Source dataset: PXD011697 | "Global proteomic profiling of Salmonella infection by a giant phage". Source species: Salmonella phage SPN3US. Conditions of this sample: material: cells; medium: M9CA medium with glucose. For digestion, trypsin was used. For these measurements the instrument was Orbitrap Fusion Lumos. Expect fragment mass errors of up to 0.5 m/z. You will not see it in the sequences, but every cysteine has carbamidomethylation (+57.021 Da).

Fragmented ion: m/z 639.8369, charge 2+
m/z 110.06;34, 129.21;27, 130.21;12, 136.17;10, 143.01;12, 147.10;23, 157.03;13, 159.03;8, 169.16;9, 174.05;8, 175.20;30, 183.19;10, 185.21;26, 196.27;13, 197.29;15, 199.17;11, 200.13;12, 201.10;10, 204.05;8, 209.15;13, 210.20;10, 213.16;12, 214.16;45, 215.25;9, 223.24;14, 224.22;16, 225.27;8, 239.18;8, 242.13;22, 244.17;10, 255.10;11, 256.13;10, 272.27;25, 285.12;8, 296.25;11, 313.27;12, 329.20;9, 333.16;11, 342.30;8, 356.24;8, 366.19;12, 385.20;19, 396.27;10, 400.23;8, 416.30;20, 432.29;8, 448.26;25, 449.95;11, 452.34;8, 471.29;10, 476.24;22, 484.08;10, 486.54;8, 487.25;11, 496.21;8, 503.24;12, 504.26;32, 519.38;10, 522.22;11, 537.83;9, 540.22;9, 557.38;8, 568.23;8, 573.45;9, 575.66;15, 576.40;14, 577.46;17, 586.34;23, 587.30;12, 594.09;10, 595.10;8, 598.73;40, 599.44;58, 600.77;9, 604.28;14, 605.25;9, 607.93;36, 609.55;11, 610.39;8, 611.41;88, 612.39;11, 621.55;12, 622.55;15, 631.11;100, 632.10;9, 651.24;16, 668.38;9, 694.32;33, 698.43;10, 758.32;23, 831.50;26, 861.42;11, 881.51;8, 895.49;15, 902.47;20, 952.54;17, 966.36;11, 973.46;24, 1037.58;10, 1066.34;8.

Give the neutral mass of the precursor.
Applying (m/z − 1.00728) × 2 yields 1277.659 Da.

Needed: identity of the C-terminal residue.
R = arginine.

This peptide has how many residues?
11 residues in total.

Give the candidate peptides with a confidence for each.
- QLAAHM[Oxidation]PEIPR	99%

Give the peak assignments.
631.11 is precursor-18(2+) | 611.41 is y5 | 214.16 is a2 | 110.06 is H immonium | 504.26 is b9(2+) or b5-17 | 175.20 is y1 | 272.27 is y2 | 758.32 is y6 | 242.13 is b2 | 385.20 is y3 | 224.22 is b2-18 | 651.24 is b6-17 | 895.49 is y7 | 503.24 is b5-18 | 366.19 is b4-18 | 313.27 is b3 | 296.25 is b3-17 | 612.39 is y5 M+1 | 966.36 is y8 | 1037.58 is y9 | 668.38 is b6 | 285.12 is a3 | 356.24 is a4

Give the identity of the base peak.
Ion: precursor-18(2+). m/z: 631.11. Corresponds to the whole peptide after loss of water.

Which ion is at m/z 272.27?
The peak at m/z 272.27 is assigned to y2, which represents the last 2 residues (PR), charge 1+.

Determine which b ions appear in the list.
b2, b3 and b6.